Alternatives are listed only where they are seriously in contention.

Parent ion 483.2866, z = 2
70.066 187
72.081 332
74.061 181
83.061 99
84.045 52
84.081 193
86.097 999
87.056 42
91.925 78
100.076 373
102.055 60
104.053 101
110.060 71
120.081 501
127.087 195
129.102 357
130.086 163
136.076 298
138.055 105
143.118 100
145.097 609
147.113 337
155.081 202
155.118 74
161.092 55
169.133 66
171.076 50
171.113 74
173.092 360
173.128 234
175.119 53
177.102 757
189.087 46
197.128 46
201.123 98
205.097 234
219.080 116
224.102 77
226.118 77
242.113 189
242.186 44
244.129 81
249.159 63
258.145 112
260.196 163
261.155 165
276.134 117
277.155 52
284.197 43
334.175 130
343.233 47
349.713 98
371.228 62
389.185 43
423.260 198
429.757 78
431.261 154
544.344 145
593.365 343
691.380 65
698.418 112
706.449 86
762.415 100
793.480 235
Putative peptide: ATSLGIYLK, probability 0.99
Modified residues: none
Theoretical neutral mass: 964.5593 Da
Precursor mass error: -0.7 ppm
Matched intensity: 48%
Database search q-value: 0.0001
Source protein: Bifunctional ligase/repressor BirA (birA, A3DIK6)
Order not fixed by the main ion series: A1-T2, G5-I6
Ions assigned: T immonium = 74.061; K-NH3 immonium = 84.081; L/I immonium = 86.097; y1-H2O = 129.102; y1-NH3 = 130.086; Y immonium = 136.076; a2 = 145.097; y1 = 147.113; b2-H2O = 155.081; b2 = 173.092; b3-H2O = 242.113; y2-H2O = 242.186; SLG internal = 258.145; y2 = 260.196; LGI internal = 284.197; GIY internal = 334.175; SLGI internal = 371.228; y3 = 423.260; y5 = 593.365; y6 = 706.449; y7 = 793.480

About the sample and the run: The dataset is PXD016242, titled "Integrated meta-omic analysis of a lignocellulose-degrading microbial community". Experimental condition: organism: SEM1b microbial consortium (Ruminiclostridium thermocellum, Coprothermobacter proteolyticus, Methanothermobacter thermautotrophicus and others); material: cells from culture; medium: spruce cellulose medium; time: 13 h. Digestion: trypsin. Instrument: Q Exactive, HCD.